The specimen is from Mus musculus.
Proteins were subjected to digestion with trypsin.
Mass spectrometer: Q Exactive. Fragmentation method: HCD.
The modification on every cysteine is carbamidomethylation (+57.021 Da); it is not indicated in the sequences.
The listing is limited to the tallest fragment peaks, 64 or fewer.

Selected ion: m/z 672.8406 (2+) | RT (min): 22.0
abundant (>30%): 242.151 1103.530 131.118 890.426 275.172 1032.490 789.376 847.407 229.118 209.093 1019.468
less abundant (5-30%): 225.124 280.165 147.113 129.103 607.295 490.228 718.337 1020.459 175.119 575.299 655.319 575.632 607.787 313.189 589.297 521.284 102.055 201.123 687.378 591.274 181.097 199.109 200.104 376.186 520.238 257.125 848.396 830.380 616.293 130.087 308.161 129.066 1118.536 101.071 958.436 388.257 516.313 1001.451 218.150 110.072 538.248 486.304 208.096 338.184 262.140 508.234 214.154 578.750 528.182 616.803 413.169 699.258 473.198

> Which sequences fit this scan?
LQAQWEREER, very strong

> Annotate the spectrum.
mz,ion
101.071,imm. Q
102.055,imm. E
175.119,y1
214.154,a2
225.124,b2-NH3
242.151,b2
313.189,b3
508.234,y7-NH3^2+
589.297,y4
607.295,y9-H2O^2+
607.787,y9-NH3^2+
616.293,y9^2+
718.337,y5
1032.490,y7
1103.530,y8
Likely co-fragmented peptide: EPVETAEVNNDK, 2+, precursor 672.82. Ions: y1 147.113, y2 262.140, y3 376.186, y4 490.228, y7 789.376, y8 890.426, y9 1019.468, y10 1118.536